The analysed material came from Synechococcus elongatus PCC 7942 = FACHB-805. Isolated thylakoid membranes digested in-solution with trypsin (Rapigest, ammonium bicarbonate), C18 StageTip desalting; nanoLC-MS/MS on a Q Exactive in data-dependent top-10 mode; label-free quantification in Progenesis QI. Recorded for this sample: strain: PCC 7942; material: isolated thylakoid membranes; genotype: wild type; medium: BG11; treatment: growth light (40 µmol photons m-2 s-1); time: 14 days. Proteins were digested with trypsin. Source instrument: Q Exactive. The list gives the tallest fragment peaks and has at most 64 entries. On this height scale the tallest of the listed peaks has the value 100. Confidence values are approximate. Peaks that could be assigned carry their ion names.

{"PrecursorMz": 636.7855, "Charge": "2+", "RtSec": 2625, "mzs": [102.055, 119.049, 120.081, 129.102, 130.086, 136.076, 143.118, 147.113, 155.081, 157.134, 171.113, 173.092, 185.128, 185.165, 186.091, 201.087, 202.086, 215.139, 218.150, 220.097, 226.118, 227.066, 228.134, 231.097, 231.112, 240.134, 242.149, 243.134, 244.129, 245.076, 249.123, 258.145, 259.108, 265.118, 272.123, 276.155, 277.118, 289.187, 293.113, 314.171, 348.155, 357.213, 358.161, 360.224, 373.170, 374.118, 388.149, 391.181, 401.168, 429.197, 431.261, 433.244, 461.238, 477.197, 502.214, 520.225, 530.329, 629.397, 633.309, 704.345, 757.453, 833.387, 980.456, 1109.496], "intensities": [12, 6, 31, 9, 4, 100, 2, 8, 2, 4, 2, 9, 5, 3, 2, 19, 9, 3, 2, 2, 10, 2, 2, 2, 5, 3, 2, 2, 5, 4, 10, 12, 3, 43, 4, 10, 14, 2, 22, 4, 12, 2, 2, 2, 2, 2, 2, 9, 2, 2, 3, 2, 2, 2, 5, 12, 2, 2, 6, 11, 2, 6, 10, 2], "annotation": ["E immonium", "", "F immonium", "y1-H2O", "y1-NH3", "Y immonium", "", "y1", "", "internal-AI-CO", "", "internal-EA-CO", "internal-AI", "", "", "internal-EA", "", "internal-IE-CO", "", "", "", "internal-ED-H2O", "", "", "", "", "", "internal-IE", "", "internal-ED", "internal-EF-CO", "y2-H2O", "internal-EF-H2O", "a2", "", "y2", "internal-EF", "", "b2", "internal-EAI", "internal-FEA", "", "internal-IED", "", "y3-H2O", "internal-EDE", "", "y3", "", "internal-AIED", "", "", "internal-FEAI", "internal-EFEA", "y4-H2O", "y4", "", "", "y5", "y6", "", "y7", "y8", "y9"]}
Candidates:
1. YEFEAIEDEK	secure
PTMs: none
Precursor error: +0.5 ppm
Intensity explained: 83%
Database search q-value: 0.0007
Organism: Synechococcus elongatus
Measured neutral mass: 1271.556 Da